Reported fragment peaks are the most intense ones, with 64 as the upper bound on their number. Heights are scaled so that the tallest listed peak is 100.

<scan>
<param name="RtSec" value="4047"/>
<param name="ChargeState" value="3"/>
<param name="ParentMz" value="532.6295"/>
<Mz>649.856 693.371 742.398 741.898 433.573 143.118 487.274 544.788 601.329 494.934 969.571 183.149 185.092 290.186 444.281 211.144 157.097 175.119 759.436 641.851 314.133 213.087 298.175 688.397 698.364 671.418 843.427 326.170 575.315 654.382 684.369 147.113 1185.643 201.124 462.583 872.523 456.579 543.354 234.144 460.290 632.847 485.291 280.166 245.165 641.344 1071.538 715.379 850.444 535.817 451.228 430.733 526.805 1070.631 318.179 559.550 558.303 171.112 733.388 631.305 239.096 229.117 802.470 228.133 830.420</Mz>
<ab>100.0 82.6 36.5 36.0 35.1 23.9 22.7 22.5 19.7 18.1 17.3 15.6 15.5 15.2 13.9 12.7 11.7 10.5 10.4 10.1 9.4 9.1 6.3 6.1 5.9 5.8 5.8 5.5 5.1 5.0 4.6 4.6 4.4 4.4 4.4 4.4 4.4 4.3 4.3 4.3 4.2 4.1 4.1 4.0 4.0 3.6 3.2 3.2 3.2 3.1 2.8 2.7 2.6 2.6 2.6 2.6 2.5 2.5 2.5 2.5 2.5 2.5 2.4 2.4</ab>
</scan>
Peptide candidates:
1) LPSPLDITAERVER	99%
Modified residues: none | Precursor mass error: -0.8 ppm | Share of listed intensity explained: 69% | Cleavages seen: 9 of 13 | Protein match: Elongation factor-like GTPase 1 (EFL1, Q7Z2Z2) | Species: Homo sapiens | Observed mass: 1594.867 Da | Residues the ladder does not order: T8-E10, R11-E13
What each peak is: 157.10 -> internal PS-CO, 175.12 -> y1+, 183.15 -> a2+, 185.09 -> internal PS, 201.12 -> internal LD-CO, 211.14 -> b2+, 229.12 -> internal LD, 280.17 -> y4++, 298.18 -> b3+, 326.17 -> internal PLD, 430.73 -> y7++, 433.57 -> y11+++, 462.58 -> y12+++, 487.27 -> y8++, 494.93 -> y13+++, 544.79 -> y9++, 601.33 -> y10++, 641.34 -> y11-NH3++, 649.86 -> y11++, 684.37 -> y12-H2O++, 693.37 -> y12++, 733.39 -> y13-NH3++, 741.90 -> y13++, 742.40 -> y13++ 13C, 843.43 -> y7-NH3+, 1071.54 -> y9-NH3+

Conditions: The biological source of the sample is Homo sapiens. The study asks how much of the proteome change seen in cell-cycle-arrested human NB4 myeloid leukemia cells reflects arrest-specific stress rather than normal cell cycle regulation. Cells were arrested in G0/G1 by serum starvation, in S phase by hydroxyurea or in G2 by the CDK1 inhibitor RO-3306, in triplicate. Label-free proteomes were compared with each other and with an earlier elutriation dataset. The sample: strain: NB4; material: cells; medium: RPMI-1640; method: label-free nanoLC-MS/MS, Q Exactive, Top10 HCD. The digesting enzyme was trypsin. The spectra were recorded with HCD fragmentation.